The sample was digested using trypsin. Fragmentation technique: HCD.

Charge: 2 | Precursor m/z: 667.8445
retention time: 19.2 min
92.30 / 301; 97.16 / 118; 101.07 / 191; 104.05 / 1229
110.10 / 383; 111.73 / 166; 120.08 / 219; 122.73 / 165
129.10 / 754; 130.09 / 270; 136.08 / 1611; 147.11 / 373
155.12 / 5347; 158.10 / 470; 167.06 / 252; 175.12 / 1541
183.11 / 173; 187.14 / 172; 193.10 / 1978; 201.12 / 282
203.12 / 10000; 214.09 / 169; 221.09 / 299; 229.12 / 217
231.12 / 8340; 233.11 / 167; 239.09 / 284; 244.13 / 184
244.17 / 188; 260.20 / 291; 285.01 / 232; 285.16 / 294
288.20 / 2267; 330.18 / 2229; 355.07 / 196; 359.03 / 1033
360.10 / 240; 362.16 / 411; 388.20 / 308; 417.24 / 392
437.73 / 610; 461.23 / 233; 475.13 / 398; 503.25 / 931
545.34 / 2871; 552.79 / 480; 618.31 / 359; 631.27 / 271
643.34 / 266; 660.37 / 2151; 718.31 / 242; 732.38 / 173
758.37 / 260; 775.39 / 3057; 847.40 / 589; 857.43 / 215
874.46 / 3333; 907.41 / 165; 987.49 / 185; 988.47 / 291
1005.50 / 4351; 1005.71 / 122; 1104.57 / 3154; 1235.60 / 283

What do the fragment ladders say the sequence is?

The 2+ precursor at m/z 667.8445 corresponds to a neutral mass of 1333.674 Da.

The y ladder begins at 19.018 (water plus a proton) and is read from the C-terminus:
y1 175.12: +156.10 = R
y2 288.20: +113.08 = L/I
y3 417.24: +129.04 = E
y4 545.34: +128.10 = K
y5 660.37: +115.03 = D
y6 775.39: +115.02 = D
y7 874.46: +99.07 = V
y8 1005.50: +131.04 = M
y9 1104.57: +99.07 = V
y10 1235.60: +131.03 = M
From the last y ion to the intact peptide (MH+): 99.08 = V

Reading from the N-terminal end, the b series starts at a proton (1.007):
b2 231.12: +230.11 = a mass that would fit M + V
b3 330.18: +99.06 = V
b4 461.23: +131.05 = M

The matching peptide is VMVMVDDKELR; 1333.673 Da is its calculated mass. Note that the steps do not separate L from I.

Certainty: 99%
Annotated peaks:
  203.12 a(2)
  231.12 b(2)
  1005.50 y(8)
  874.46 y(7)
  1104.57 y(9)
  775.39 y(6)
  545.34 y(4)
  288.20 y(2)
  330.18 b(3)
  660.37 y(5)
  175.12 y(1)
  104.05 imm(M)
  503.25 y(8)(2+)
  437.73 y(7)(2+)
  552.79 y(9)(2+)
  362.16 internal MVM
  417.24 y(3)
  618.31 y(10)(2+)
  388.20 y(6)(2+)
  988.47 y(8)-NH3
  1235.60 y(10)
  643.34 y(5)-NH3
  758.37 y(6)-NH3
  461.23 b(4)
  857.43 y(7)-NH3
  987.49 y(8)-H2O
  244.13 internal DK